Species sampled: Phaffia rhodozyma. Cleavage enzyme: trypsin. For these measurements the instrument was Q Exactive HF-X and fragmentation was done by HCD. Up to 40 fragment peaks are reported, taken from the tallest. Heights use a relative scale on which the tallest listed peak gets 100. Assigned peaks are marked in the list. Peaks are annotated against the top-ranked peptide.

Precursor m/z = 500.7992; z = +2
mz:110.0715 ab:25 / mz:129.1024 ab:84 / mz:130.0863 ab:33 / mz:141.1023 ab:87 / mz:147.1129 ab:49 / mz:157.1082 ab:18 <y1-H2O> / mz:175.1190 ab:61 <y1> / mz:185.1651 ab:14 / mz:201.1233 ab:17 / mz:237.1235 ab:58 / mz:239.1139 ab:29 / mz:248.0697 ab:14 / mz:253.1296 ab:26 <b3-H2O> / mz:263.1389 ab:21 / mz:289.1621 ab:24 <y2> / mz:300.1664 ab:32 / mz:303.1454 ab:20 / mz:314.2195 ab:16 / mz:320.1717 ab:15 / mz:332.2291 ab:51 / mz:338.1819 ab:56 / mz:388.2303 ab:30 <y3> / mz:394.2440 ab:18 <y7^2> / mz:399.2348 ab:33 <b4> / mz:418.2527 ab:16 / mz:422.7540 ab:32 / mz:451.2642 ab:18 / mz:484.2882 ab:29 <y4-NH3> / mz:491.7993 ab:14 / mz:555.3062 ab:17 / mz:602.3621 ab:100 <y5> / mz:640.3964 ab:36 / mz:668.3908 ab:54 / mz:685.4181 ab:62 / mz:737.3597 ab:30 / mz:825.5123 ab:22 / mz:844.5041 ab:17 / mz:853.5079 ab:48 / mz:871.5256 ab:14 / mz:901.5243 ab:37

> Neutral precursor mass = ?
First m/z − 1.00728, then × 2: 999.584 Da.

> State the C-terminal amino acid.
Arginine (R)

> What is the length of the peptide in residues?
It contains 9 residues.

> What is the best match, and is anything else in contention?
NVGKTLVNR
Estimated confidence: 0.98

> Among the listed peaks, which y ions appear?
y1, y2, y3, y5 and y7.